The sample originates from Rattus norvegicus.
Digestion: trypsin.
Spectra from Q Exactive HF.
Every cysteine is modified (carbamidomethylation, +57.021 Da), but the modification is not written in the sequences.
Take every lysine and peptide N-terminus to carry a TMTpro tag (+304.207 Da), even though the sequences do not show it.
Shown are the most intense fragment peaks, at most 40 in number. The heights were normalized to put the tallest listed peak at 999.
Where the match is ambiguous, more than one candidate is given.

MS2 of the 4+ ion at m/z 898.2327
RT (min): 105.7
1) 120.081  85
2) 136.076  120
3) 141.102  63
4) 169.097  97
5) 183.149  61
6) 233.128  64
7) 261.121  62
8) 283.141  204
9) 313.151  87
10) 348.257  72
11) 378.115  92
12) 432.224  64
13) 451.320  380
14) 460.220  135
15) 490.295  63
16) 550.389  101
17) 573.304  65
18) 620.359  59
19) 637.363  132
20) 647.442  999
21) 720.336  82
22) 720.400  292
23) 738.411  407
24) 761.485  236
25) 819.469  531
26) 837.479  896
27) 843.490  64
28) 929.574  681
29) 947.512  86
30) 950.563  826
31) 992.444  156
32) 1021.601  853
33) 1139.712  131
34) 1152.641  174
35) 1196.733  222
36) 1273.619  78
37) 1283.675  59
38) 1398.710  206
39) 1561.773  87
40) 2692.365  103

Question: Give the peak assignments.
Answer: y3+ (647.44); b5+ (837.48); b7+ (1021.60); b6+ (950.56); y6+ (929.57); b5-H2O+ (819.47); b4+ (738.41); y1+ (451.32); b4-H2O+ (720.40); y4+ (761.49); y9+ (1196.73); b10+ (1398.71); int(PAN) (283.14); b8+ (1152.64); int(PTNF) (460.22); b3+ (637.36); y8+ (1139.71); immonium Y (136.08); y2+ (550.39); int(PA) (169.10); int(MMD) (378.12); b11+ (1561.77); int(PTN) (313.15); immonium F (120.08); int(PYPTNF) (720.34); int(PTNFL) (573.30); int(YP-CO) (233.13); int(NFLG) (432.22); int(PA-CO) (141.10); b2+ (490.30); int(YP) (261.12); b9+ (1283.68)

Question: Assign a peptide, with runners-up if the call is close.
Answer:
#1 NAFTVLAMMDYPYPTNFLGPLPANPVK - 99%